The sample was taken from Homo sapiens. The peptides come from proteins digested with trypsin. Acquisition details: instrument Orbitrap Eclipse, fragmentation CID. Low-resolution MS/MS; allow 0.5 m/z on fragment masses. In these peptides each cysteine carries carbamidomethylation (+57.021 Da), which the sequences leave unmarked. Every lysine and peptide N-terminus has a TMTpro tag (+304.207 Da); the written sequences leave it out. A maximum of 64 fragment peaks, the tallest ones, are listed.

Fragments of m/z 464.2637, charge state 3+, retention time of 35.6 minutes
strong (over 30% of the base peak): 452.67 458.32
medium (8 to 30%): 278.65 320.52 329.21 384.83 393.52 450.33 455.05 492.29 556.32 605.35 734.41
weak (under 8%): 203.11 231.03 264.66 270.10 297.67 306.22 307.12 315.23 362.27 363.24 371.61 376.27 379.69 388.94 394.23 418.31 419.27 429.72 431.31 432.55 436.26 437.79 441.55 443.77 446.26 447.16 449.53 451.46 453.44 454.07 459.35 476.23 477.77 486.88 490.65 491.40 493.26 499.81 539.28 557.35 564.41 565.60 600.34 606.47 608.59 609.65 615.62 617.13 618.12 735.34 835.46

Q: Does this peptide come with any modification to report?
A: Negative.

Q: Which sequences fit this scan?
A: NHTEIVFAR - confident

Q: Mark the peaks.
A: 492.29 is y4 | 605.35 is y5 | 734.41 is y6 | 835.46 is y7 | 418.31 is y7²⁺ | 556.32 is b2 | 278.65 is b2²⁺ | 329.21 is b3²⁺ | 393.52 is b4²⁺ | 450.33 is b5²⁺ | 499.81 is b6²⁺ | 539.28 is b2-NH3 | 384.83 is b4-H2O²⁺ | 458.32 is p-H2O³⁺ | 493.26 is y4+i | 557.35 is b2+i | 606.47 is y5+i | 735.34 is y6+i

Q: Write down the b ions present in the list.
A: b2, b3, b4, b5 and b6.

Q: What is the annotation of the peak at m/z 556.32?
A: Identity of m/z 556.32: b2 - the first 2 residues (NH), charge 1+.

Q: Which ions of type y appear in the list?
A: y4, y5, y6 and y7.

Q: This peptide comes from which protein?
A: Sodium/potassium-transporting ATPase subunit alpha-2 (ATP1A2, P50993), residues 681 to 689 (shared; other genes: 1).